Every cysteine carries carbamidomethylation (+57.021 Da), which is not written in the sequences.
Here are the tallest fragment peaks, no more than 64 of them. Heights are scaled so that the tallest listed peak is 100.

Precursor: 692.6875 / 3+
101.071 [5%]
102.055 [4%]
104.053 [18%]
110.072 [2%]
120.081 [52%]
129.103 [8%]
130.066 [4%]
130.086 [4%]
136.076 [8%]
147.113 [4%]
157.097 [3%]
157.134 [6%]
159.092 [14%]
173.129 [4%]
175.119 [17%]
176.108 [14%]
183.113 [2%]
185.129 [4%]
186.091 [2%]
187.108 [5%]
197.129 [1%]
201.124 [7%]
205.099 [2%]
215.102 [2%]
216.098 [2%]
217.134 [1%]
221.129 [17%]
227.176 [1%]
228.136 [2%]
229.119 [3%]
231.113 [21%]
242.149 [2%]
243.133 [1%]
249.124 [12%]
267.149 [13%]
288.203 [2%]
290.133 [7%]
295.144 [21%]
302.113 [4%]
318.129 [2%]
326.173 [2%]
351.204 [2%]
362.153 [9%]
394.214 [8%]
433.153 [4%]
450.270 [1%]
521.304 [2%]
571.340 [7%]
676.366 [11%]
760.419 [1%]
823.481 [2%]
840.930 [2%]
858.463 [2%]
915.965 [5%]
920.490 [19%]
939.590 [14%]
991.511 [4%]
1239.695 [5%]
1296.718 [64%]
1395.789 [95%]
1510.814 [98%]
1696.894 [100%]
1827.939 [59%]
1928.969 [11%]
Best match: FTMWDVGGQDVLRPLWR
Confidence in the match: firm, 98%
Modified residues: none
Chemical formula: C96H142N26O24S
Monoisotopic mass: 2075.0411 Da
Cleavages seen: 10 of 16
Marked peaks:
* 101.071 = immonium Q
* 104.053 = immonium M
* 120.081 = immonium F
* 129.103 = int(VG-CO)
* 157.097 = int(VG)
* 159.092 = immonium W
* 175.119 = y1
* 187.108 = int(DV-CO)
* 215.102 = int(DV)
* 221.129 = a2
* 231.113 = b2-H2O
* 249.124 = b2
* 290.133 = int(MW-CO)
* 302.113 = int(WD)
* 318.129 = int(MW)
* 362.153 = b3-H2O
* 433.153 = int(MWD)
* 571.340 = y4
* 939.590 = y7
* 1239.695 = y10
* 1296.718 = y11
* 1395.789 = y12
* 1510.814 = y13
* 1696.894 = y14
* 1827.939 = y15
* 1928.969 = y16

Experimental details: This one is from Trypanosoma brucei. Sample details: material: cells; time: bloodstream form. The proteins were cleaved with trypsin. What were the spectra measured on? Q Exactive. Note that fragments of known charge are reported as if singly charged.